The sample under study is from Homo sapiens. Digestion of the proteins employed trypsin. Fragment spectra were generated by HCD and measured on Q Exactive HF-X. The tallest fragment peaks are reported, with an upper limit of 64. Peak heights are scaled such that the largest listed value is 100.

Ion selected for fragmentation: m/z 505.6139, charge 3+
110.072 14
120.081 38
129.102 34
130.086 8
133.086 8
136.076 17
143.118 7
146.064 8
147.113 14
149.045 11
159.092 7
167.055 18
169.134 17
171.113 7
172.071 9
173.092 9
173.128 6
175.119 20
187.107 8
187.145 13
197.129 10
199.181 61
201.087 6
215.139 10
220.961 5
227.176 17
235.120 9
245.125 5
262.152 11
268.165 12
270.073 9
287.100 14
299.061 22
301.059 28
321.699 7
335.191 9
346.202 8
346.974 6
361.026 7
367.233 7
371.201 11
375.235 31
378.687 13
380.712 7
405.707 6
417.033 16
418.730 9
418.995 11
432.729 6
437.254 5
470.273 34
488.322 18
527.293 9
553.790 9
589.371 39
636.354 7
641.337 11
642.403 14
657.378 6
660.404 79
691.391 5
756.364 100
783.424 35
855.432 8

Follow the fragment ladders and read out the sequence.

The precursor appears at m/z 505.6139 with charge 3+; its neutral mass is 1513.820 Da.

y series, read from the C-terminus, beginning at water plus a proton (19.018):
y1 175.119: +156.101 = R
y2 262.152: +87.033 = S
y3 375.235: +113.083 = L/I
y4 488.322: +113.087 = L/I
y5 589.371: +101.049 = T
y6 660.404: +71.033 = A
The last y ion falls 854.42 short of MH+, which corresponds to a gap of unknown composition

b ladder, starting at 1.007 for a proton, read from the N-terminus:
b(n) 371.201: +370.194 = a gap of unknown composition
b(n) 470.273: +99.072 = V
b(n) 527.293: +57.020 = G
b(n) 641.337: +114.044 = N
b(n) 756.364: +115.027 = D
b(n) 855.432: +99.068 = V

Sequence with mass gaps: <gap 370.194>VGNDVATLLSR. L is written for L/I.

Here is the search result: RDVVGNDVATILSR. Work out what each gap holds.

RDV accounts for the 370.194 gap (calc. 370.196).
Its calculated mass is 1513.821 Da, and the precursor gives 1513.820.

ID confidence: 0.99
Assignments: 756.364 b(7), 660.404 y(6), 199.181 int. IL-CO, 589.371 y(5), 470.273 b(4), 375.235 y(3), 175.119 y(1), 488.322 y(4), 227.176 int. IL, 287.100 int. GND, 378.687 b(7)++, 187.145 int. TI-CO, 641.337 b(6), 262.152 y(2), 371.201 b(3), 197.129 int. TI-H2O, 215.139 int. TI, 527.293 b(5), 173.092 int. AT, 172.071 int. GN, 855.432 b(8), 171.113 int. VA, 143.118 int. VA-CO, 321.699 y(6)-H2O++, 245.125 y(2)-NH3